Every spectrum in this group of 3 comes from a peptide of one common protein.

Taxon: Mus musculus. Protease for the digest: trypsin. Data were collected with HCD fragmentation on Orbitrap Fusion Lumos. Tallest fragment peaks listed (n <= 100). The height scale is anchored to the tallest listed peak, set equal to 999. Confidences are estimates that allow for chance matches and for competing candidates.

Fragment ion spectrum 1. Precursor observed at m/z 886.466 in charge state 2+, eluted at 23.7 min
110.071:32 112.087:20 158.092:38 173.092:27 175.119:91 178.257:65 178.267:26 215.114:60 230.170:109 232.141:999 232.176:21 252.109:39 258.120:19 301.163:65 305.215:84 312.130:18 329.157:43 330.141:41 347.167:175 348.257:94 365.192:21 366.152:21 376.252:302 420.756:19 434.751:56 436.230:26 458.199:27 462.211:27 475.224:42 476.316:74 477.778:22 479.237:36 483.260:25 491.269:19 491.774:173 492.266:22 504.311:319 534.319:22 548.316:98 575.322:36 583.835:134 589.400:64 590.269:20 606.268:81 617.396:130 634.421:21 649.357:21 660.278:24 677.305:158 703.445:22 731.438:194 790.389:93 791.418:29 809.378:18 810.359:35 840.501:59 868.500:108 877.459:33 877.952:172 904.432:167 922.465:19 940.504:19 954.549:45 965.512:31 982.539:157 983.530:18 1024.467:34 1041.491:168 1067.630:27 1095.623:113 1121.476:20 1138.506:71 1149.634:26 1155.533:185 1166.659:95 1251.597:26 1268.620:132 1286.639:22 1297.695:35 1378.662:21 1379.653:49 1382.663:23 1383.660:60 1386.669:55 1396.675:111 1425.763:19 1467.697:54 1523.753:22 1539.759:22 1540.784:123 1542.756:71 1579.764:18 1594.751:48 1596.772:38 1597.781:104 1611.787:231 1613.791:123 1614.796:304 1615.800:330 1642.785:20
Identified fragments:
175.119  y1
232.141  y2
347.167  y3
475.224  y4
606.268  y5
677.305  y6
790.389  y7
904.432  y8
1041.491  y9
1155.533  y10
1268.620  y11
1396.675  y12
376.252  b1
504.311  b2
617.396  b3
731.438  b4
868.500  b5
982.539  b6
491.774  b6++
1095.623  b7
548.316  b7++
1166.659  b8
583.835  b8++
1297.695  b9
649.357  b9++
1425.763  b10
1540.784  b11
158.092  y1-NH3
215.114  y2-NH3
329.157  y3-H2O
330.141  y3-NH3
458.199  y4-NH3
660.278  y6-NH3
1024.467  y9-NH3
1138.506  y10-NH3
1251.597  y11-NH3
1379.653  y12-NH3
965.512  b6-NH3
483.260  b6-NH3++
1149.634  b8-NH3
575.322  b8-NH3++
1523.753  b11-NH3
348.257  a1
476.316  a2
589.400  a3
703.445  a4
840.501  a5
954.549  a6
1067.630  a7
877.459  p-H2O++
877.952  p-NH3++
252.109  internal NH
365.192  internal INH
366.152  internal NHN
436.230  internal HNIA
479.237  internal INHN
110.071  H immonium
112.087  R-NH3 immonium
305.215  cleaved tag
First choice: [TMTpro]-AQINHNIAMQN[Deamidated]GR [very high, 99%]

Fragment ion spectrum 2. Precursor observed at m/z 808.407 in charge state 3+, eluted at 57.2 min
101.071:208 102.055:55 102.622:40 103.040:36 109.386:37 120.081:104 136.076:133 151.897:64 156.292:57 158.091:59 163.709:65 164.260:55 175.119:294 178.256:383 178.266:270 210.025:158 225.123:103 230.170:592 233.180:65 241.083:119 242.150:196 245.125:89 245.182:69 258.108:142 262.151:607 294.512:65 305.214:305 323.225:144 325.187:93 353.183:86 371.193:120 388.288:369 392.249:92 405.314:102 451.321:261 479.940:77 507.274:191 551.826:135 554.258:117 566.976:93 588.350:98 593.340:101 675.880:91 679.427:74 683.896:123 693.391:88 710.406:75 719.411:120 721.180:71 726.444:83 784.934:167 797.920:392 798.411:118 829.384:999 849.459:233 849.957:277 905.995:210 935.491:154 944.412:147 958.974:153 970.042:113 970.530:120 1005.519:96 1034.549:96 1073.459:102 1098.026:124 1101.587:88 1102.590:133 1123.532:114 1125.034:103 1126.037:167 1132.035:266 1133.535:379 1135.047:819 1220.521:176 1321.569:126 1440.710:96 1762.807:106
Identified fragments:
175.119  y1
262.151  y2
554.258  y4
829.384  y6
944.412  y7
1073.459  y8
1220.521  y9
1321.569  y10
958.974  y12++
392.249  b1
507.274  b2
551.826  b4++
675.880  b6++
797.920  b8++
935.491  b10++
1125.034  b13++
158.091  y1-NH3
245.125  y2-NH3
593.340  b5-H2O++
101.071  Q immonium
102.055  E immonium
120.081  F immonium
136.076  Y immonium
305.214  cleaved tag
First choice: [TMTpro]-SDK[TMTpro]YTFEN[Deamidated]FQYESR [very high, 99%]

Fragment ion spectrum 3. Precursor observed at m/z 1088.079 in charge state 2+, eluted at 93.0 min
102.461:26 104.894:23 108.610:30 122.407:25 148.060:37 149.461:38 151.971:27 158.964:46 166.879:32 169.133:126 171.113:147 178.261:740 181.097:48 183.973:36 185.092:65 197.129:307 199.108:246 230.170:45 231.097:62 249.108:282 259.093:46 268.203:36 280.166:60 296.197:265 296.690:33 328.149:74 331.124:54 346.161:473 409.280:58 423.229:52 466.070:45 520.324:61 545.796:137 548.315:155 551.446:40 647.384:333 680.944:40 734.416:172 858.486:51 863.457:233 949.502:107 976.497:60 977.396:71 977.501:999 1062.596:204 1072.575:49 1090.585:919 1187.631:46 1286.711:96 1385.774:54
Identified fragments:
148.060  y1
249.108  y2
346.161  y3
548.315  b2
647.384  b3
734.416  b4
863.457  b5
977.501  b6
1090.585  b7
1187.631  b8
1286.711  b9
1385.774  b10
231.097  y2-H2O
328.149  y3-H2O
1072.575  b7-H2O
520.324  a2
949.502  a6
1062.596  a7
169.133  internal PV-CO
171.113  internal PT-CO
181.097  internal PT-H2O
197.129  internal PV
199.108  internal PT
296.197  internal PVV
331.124  internal SEN
409.280  internal IPVV
First choice: [TMTpro]-GWVSENIPVVITTEPTE [very high, 99%]

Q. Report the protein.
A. Myozenin-2 (Myoz2, Q9JJW5).

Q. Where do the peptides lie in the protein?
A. SDKYTFENFQYESR (65-78), AQINHNIAMQNGR (79-91), GWVSENIPVVITTEPTE (238-254).

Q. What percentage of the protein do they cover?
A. Covered: 44 of 264 residues = 17%.